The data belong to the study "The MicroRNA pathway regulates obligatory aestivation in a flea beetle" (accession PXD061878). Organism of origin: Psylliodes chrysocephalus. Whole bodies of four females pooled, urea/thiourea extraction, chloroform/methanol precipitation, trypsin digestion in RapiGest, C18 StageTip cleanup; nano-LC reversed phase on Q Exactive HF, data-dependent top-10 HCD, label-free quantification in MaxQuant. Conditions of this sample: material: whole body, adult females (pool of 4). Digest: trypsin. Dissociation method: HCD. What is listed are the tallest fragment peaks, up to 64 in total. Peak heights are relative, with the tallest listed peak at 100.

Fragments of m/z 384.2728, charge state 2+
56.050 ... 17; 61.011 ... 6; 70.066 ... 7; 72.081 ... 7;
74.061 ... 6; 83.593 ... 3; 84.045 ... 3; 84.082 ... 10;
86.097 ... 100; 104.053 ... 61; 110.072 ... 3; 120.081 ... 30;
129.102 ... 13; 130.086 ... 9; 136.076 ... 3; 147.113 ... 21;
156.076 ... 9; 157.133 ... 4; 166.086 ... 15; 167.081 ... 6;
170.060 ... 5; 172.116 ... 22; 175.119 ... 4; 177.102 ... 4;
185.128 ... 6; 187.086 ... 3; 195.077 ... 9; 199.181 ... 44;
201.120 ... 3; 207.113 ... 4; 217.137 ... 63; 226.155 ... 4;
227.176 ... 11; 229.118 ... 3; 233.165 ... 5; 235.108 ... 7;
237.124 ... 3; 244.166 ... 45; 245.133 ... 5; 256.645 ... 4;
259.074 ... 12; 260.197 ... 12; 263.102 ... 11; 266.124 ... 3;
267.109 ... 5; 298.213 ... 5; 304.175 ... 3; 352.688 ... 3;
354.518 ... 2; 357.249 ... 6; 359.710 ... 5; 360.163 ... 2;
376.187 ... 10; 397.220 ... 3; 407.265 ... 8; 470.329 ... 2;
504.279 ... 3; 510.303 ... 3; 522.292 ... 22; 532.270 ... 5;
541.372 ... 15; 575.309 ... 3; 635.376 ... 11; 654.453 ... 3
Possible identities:
1. LLALLPK (confidence 50%)
2. LIALLPK (confidence 50%)
The I/L forms fit the peaks equally well.
Neutral mass: 766.531 Da
Marked peaks, assuming the first:
| m/z | ion |
|---|---|
| 86.10 | Imm-L/I |
| 244.17 | y2 |
| 199.18 | a2 |
| 147.11 | y1 |
| 541.37 | y5 |
| 129.10 | y1-H2O |
| 227.18 | b2 |
| 84.08 | Imm-K-NH3 |
| 130.09 | y1-NH3 |
| 70.07 | Imm-P |
| 357.25 | y3 |
| 298.21 | b3 |
| 226.16 | y2-H2O |
| 654.45 | y6 |
| 470.33 | y4 |